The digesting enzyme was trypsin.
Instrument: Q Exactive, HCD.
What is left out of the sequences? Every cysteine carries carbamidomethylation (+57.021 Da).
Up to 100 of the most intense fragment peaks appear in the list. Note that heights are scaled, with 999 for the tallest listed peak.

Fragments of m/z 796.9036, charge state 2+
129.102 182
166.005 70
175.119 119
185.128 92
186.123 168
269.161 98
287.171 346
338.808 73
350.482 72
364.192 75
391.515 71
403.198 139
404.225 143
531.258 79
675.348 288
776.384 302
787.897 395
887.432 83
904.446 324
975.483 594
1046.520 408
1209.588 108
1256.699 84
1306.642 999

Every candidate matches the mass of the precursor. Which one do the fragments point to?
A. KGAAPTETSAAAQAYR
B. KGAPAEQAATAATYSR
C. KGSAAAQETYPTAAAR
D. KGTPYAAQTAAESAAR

Option D. How many b and y ions match? 2 for A, 2 for B, 2 for C and 11 for D.

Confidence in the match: near certain
Labelled peaks: 175.12 [y1], 186.12 [b2], 269.16 [b3-H2O], 287.17 [b3], 403.20 [PYAA internal], 404.23 [y4], 531.26 [PYAAQ internal], 675.35 [y7], 776.38 [y8], 787.90 [p-H2O^2+], 904.45 [y9], 975.48 [y10], 1046.52 [y11], 1209.59 [y12], 1306.64 [y13]